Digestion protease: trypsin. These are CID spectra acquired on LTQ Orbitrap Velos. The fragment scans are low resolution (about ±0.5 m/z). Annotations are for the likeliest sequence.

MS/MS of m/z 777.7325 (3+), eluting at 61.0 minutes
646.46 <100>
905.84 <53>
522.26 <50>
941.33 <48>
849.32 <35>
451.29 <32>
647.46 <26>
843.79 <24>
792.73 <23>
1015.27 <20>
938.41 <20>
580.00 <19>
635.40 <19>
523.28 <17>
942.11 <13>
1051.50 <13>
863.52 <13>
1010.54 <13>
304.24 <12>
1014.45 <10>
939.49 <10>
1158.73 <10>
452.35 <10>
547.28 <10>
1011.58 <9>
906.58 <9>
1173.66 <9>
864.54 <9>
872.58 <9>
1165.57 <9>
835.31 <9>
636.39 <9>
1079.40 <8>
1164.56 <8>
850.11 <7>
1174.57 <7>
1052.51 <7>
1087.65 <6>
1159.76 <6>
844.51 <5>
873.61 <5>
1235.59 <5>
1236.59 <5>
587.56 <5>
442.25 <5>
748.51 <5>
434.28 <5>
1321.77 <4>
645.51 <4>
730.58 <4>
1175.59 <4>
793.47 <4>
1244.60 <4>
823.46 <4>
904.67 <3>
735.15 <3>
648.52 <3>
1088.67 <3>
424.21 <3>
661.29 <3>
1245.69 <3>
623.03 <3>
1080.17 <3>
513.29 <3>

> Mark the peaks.
304.24: y2+, 451.29: y3+, 522.26: y4+, 635.40: y5+, 748.51: y6+, 863.52: y7+, 1010.54: y8+, 1173.66: y9+, 587.56: y9++, 1244.60: y10+, 623.03: y10++, 843.79: y14++, 547.28: b2+, 646.46: b3+, 872.58: b5+, 1087.65: b7+, 1158.73: b8+, 580.00: b8++, 1321.77: b9+, 735.15: b10++, 792.73: b11++, 849.32: b12++, 905.84: b13++, 941.33: b14++, 1014.45: b15++, 844.51: a5+, 452.35: y3+ iso1, 523.28: y4+ iso1, 636.39: y5+ iso1, 647.46: b3+ iso1, 873.61: b5+ iso1, 1011.58: y8+ iso1, 1088.67: b7+ iso1, 1159.76: b8+ iso1, 1174.57: y9+ iso1, 1245.69: y10+ iso1

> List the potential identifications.
[iTRAQ8plex]-ELVPESQAYM[Oxidation]DLLAFER
Confidence: confident